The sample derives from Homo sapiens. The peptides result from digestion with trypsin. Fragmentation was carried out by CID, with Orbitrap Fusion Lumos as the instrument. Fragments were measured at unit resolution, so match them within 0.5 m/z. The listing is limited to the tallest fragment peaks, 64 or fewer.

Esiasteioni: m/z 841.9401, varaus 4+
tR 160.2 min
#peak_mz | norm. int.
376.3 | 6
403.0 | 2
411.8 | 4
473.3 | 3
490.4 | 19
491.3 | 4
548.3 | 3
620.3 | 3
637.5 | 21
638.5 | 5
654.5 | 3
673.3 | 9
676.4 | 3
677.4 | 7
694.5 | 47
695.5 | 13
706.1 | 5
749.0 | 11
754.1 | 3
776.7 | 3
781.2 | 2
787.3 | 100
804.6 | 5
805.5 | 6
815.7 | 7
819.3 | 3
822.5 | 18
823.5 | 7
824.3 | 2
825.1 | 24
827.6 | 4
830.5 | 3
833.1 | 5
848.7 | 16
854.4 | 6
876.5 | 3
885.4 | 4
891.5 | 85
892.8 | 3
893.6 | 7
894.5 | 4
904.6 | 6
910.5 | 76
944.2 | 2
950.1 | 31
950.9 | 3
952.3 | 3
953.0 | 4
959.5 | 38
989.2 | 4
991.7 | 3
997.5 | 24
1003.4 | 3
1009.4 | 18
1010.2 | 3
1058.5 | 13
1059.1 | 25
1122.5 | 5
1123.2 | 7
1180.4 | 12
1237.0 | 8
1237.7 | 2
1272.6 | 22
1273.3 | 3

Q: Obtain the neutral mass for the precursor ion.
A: 3363.731 Da, which is the difference m/z − 1.00728 multiplied by 4.

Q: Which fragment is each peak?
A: 411.8 y5++; 473.3 y2-NH3+; 490.4 y2+; 491.3 y2+ isotope; 637.5 y3+; 638.5 y3+ isotope; 654.5 b4+; 673.3 b16+++; 677.4 y4-NH3+; 694.5 y4+; 695.5 y4+ isotope; 749.0 b18+++; 787.3 b19+++; 805.5 y5-NH3+; 822.5 y5+; 823.5 y5+ isotope; 825.1 b20+++; 848.7 b21+++; 876.5 y6-NH3+; 891.5 b22+++; 893.6 y6+; 894.5 y6+ isotope; 910.5 b23+++; 959.5 b24+++; 997.5 b25+++; 1009.4 b16++; 1058.5 b17++; 1180.4 b19++; 1237.0 b20++; 1272.6 b21++

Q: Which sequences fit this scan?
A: (+229.16)-STHVPVGEDQVQHMELVQDLAQGFNK(+229.16) - 0.99

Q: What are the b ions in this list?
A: b4, b16, b17, b18, b19, b20, b21, b22, b23, b24 and b25.

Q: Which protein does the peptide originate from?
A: Tryptophan--tRNA ligase, mitochondrial (WARS2, Q9UGM6), residues 173 to 198.